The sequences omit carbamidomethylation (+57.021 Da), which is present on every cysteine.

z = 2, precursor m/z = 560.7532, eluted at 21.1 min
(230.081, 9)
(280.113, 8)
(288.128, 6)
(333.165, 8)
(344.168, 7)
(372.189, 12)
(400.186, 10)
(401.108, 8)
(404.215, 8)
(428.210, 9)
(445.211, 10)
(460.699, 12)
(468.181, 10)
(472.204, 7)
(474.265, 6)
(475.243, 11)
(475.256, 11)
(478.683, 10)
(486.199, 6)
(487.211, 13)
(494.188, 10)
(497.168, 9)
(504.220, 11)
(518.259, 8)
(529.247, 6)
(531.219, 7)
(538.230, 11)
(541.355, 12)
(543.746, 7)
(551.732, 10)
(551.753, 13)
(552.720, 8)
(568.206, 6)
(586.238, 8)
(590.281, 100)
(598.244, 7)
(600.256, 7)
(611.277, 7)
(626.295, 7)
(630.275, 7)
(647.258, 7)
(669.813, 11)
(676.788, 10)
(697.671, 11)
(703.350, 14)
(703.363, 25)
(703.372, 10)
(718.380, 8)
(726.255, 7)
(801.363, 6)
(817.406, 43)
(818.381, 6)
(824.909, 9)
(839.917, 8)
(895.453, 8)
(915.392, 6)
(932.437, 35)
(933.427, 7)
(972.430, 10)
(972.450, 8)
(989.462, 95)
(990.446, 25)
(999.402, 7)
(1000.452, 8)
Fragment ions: 404.22 y4; 475.26 y5; 590.28 y6; 703.36 y7; 817.41 y8; 932.44 y9; 989.46 y10; 531.22 b5; 972.43 y10-NH3; 401.11 b4-NH3; 551.75 prec-H2O^2+; 400.19 int GDNI
ID: MGDNIDAAGEK
Conf.: 99%
Mods: none | Formula: C44H73N13O19S | Monoisotopic mass: 1119.4866 Da | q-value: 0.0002 | Protein match: Uncharacterized protein (NEF87_004384, A0ABY6HX40) | Position in protein: 215-225 | Protein's organism: Candidatus Lokiarchaeum | Residues the ladder does not order: A8-K11

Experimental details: The sample is from Candidatus Lokiarchaeum ossiferum. Recorded for this sample: material: formaldehyde-crosslinked cell lysate; treatment: anti-Lokiactin antibody pull-down; extract: immunoprecipitation, on-bead digest. The proteins had been digested by trypsin. Instrument = timsTOF HT.